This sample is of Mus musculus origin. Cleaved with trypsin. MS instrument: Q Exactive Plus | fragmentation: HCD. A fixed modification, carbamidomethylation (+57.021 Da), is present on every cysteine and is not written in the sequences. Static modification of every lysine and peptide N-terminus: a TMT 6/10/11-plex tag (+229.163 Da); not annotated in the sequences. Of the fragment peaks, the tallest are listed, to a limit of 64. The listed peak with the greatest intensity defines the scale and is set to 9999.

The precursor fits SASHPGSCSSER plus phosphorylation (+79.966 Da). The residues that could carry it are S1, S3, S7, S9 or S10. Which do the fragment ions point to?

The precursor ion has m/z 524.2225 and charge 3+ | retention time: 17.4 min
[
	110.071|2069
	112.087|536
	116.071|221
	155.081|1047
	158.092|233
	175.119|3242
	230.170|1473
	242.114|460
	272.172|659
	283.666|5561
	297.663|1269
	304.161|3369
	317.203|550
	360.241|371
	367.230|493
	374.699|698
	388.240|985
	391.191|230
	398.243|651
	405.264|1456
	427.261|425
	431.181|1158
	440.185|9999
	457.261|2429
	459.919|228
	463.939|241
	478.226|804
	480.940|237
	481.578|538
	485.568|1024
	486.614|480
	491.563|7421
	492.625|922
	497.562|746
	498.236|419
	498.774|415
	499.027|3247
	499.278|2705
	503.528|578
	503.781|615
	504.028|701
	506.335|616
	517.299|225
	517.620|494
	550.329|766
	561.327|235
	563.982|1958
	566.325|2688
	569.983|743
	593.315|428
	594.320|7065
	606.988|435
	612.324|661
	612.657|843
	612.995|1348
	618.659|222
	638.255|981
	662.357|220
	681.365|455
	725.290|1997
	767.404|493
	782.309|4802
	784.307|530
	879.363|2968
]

Fits S3, not S1: b1 at 317.203 and b2 at 388.240. Placement on S3 fits y8 2+ at 440.185, y7 at 782.309 and y8 at 879.363; placement on S7 does not. The modification must be on S3, not on S9, to fit y8 2+ at 440.185, y7 at 782.309 and y8 at 879.363. The peptide is SAS[Phospho]HPGSCSSER, with the modification on S3.

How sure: high
Assignments: 440.185 is y8 2+, 491.563 is prec-H3PO4 3+, 594.320 is b4-H3PO4, 782.309 is y7, 304.161 is y2, 175.119 is y1, 879.363 is y8, 457.261 is b3-H3PO4, 110.071 is Imm-H, 725.290 is y6, 230.170 is tag ion, 297.663 is b4-H3PO4 2+, 431.181 is y8-H2O 2+, 155.081 is int PG, 388.240 is b2, 638.255 is y5, 478.226 is y4, 374.699 is b6-H3PO4 2+, 317.203 is b1, 112.087 is Imm-R-NH3, 242.114 is int PGS, 498.236 is b8-H3PO4 2+, 360.241 is a2, 158.092 is y1-NH3, 391.191 is y3